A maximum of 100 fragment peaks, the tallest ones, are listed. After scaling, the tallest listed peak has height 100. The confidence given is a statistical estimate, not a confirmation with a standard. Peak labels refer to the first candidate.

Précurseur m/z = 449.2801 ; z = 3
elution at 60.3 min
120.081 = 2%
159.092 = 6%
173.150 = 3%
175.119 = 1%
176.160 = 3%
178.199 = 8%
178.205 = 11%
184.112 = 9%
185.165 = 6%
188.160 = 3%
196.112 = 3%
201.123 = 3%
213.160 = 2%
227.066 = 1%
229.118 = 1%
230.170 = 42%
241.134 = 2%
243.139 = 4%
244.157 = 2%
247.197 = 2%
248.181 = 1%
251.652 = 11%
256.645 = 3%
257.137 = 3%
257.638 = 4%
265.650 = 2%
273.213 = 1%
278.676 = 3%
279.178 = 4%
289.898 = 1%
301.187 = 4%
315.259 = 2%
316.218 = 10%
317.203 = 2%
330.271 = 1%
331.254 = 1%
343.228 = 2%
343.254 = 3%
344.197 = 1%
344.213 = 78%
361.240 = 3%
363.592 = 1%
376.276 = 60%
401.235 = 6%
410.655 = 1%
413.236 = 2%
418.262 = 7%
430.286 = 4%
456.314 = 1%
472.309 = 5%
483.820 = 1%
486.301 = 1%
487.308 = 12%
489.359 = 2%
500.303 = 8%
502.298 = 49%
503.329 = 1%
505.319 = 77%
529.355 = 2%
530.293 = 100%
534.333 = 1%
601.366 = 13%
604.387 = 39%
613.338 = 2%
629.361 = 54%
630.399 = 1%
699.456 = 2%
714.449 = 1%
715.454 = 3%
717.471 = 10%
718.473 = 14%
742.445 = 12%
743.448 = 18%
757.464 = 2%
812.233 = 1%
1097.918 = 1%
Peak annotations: 376.276 is y1 +K(+229.16), 505.319 is y2 +E, 604.387 is y3 +V, 717.471 is y4 +L, 344.213 is b1 +(+229.16)-N, 530.293 is b2 +W, 629.361 is b3 +V, 742.445 is b4 +L, 487.308 is y2-18, 244.157 is y2-18(2+), 699.456 is y4-18, 316.218 is a1, 502.298 is a2, 601.366 is a3, 714.449 is a4, 185.165 is VL-28 internal, 201.123 is VE-28 internal, 213.160 is VL internal, 229.118 is VE internal, 159.092 is imm W, 230.170 is cleaved tag
Putative peptide: (+229.16)-NWVLVEK(+229.16) (prob. 99%)
Chemical formula: C58[13C]8H106N12[15N]2O15; Precursor mass error: +1.0 ppm; Protein's organism: Mus musculus; Precursor neutral mass: 1344.818 Da; Stretches of unproven order: none

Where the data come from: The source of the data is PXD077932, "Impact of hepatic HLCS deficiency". Species: Mus musculus. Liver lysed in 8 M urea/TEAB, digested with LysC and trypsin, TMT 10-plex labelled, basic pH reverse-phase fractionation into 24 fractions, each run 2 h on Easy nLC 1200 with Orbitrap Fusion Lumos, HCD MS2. Sample details: run type: fraction series; material: liver; genotype: Hlcs floxed; time: 24 h fasted; tmt mix: eGFP-injected control and iCre-injected Hlcs liver knockout; fraction: 11. Digest: trypsin. Acquired on Orbitrap Fusion Lumos with HCD.